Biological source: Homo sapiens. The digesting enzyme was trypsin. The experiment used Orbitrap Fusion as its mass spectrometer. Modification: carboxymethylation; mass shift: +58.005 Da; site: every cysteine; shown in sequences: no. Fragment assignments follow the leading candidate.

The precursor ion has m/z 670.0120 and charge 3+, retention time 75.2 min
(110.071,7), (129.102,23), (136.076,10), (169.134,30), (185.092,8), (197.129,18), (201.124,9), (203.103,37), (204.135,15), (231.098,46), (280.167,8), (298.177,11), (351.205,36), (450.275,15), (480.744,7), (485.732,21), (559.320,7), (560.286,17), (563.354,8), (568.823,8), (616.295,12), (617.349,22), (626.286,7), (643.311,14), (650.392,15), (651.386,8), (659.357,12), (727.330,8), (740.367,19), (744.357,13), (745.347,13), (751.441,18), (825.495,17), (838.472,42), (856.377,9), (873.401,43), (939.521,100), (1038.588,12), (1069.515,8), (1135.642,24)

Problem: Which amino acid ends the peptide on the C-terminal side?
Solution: Lysine, i.e. K.

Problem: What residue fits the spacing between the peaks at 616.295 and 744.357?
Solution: With a residue mass of 128.059, glutamine (Q) matches the gap of 128.062.

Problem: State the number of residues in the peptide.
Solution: 18 amino acid residues.

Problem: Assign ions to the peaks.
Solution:
y2: 204.14
y3: 351.21
y4: 450.28
y5: 563.35
y6: 650.39
y7: 751.44
y8: 838.47
y9: 939.52
y10: 1038.59
y11: 1135.64
b2: 231.10
b5: 616.30
b6: 744.36
b7: 873.40
b8++: 485.73
b9: 1069.52
y1-H2O: 129.10
y11-H2O++: 559.32
b6-NH3: 727.33
b7-NH3: 856.38
a2: 203.10
int PV-CO: 169.13
int PV: 197.13
int VT: 201.12
int PVT-H2O: 280.17
int PVT: 298.18

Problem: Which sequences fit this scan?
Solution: TEEKQQEPVTSTSLVFGK (confidence 0.99)

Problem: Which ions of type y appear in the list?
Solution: y2, y3, y4, y5, y6, y7, y8, y9, y10 and y11.

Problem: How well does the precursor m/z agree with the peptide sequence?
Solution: A theoretical m/z of 670.0126 puts the error at -0.9 ppm.

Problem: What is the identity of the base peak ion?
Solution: Identity of m/z 939.521: y9 - the last 9 residues (TSTSLVFGK), charge 1+.